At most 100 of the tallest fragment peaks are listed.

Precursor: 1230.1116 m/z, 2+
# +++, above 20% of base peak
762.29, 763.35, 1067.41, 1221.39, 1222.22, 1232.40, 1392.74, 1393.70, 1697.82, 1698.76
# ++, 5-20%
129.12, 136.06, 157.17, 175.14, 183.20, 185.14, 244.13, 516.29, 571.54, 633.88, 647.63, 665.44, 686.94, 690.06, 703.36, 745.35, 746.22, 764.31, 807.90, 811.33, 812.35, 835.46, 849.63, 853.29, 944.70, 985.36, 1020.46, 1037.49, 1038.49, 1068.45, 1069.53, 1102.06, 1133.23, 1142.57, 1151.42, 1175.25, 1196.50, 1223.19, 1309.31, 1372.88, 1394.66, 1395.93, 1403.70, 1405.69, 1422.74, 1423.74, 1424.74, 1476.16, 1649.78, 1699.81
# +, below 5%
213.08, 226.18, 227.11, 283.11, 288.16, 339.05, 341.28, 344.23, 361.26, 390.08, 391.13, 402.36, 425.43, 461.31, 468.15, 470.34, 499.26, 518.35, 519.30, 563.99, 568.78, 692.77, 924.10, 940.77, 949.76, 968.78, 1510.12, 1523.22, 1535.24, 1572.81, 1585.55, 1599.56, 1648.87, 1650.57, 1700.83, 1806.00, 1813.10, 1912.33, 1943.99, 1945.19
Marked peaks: 175.14: y(1) | 811.33: y(6) | 1037.49: y(8) | 1392.74: y(11) | 1697.82: y(14) | 1943.99: y(16) | 516.29: b(4) | 762.29: b(6) | 1067.41: b(9) | 1196.50: b(10) | 1422.74: b(12) | 1648.87: b(14) | 157.17: y(1)-H2O | 499.26: b(4)-NH3 | 745.35: b(6)-NH3 | 1405.69: b(12)-NH3 | 129.12: a(1) | 1221.39: prec-H2O(2+) | 136.06: imm. Y | 812.35: y(6) 13C | 1068.45: b(9) 13C | 1423.74: b(12) 13C | 1698.76: y(14) 13C
Best hit: RVFIMDSCDELIPEYLNFVR
Match confidence: 99%
Mass error: +2.5 ppm | Intensity explained: 39% | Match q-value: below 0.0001 | Residues the ladder does not order: R1-I4, M5-D6, S7-D9, P13-E14, Y15-V19

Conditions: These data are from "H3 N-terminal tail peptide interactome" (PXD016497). The material is from Xenopus laevis. The study asks why the histone variant H3.3, and in particular its serine 31, is required for Xenopus gastrulation. Biotinylated H3.3 N-terminal tail peptides (wild type, S31A, phospho-mimic S31D) were used as baits in pull-downs from interphase or mitotic Xenopus egg extracts to identify proteins attracted or repelled by the S31 change. Sample details: material: egg extract; extract: biotinylated H3.3 N-terminal tail peptide pull-down, streptavidin beads. Protease: trypsin. Peptides were fragmented with HCD and the spectra were recorded on Orbitrap Fusion. Fragment m/z values are accurate only to about 0.5.